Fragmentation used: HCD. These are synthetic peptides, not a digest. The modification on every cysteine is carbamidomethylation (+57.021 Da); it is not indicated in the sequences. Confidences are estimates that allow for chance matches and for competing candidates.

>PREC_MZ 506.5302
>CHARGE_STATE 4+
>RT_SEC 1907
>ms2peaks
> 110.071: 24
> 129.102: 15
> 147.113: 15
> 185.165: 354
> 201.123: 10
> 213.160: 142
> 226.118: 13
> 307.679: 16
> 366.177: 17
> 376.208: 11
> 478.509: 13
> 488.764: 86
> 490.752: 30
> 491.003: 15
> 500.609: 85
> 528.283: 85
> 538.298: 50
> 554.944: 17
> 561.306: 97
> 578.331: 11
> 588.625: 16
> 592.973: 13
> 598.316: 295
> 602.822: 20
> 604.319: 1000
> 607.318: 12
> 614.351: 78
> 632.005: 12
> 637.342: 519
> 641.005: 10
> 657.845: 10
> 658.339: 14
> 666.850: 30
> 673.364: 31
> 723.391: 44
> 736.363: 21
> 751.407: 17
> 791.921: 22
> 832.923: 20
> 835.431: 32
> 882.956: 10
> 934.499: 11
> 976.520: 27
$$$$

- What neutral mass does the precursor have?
  The value is 2022.092 Da, the product of (m/z − 1.00728) and 4.

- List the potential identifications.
  LVEVHLQEVPQHPELQK
Probability correct: 99%
Alternative assignments: none in contention

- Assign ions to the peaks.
  Imm-H = 110.071 | y1-H2O = 129.102 | y1 = 147.113 | a2 = 185.165 | b2 = 213.160 | internal PQ = 226.118 | y5++ = 307.679 | internal EVH = 366.177 | y6++ = 376.208 | y8++ = 488.764 | y13+++ = 528.283 | y9++ = 538.298 | y14+++ = 561.306 | b5 = 578.331 | y10++ = 602.822 | y15+++ = 604.319 | y5 = 614.351 | y16+++ = 637.342 | y11-H2O++ = 657.845 | y11-NH3++ = 658.339 | y11++ = 666.850 | y12++ = 723.391 | y6 = 751.407 | y13++ = 791.921 | y8 = 976.520

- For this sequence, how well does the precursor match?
  Calculated m/z 506.5297 implies an error of +0.9 ppm.